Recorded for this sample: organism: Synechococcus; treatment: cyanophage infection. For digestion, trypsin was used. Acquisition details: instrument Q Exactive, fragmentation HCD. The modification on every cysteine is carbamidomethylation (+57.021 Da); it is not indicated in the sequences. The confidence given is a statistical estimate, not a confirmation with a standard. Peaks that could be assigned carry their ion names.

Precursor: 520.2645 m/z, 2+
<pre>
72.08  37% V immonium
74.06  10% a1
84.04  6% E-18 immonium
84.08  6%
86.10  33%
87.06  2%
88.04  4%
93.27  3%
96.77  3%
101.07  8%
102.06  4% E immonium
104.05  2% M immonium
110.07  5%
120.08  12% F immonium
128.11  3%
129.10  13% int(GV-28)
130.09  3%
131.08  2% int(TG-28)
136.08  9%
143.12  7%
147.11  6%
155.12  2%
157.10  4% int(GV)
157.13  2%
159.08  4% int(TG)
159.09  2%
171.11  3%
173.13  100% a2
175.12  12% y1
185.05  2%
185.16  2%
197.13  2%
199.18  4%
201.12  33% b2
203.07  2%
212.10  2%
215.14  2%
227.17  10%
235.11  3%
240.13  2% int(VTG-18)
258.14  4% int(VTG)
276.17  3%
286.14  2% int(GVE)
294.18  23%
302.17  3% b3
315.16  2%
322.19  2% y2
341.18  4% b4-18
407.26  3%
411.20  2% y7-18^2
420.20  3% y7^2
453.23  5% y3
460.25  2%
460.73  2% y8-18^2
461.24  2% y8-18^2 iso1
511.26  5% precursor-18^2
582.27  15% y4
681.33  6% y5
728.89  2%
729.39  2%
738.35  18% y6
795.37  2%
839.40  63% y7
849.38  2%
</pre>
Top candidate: TVTGVEMFR 0.99
Modifications: none | Error: -2.3 ppm | Explained intensity: 69% | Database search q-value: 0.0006 | Cleavage: one end was not made by the enzyme | Order not fixed by the main ion series: T1-V2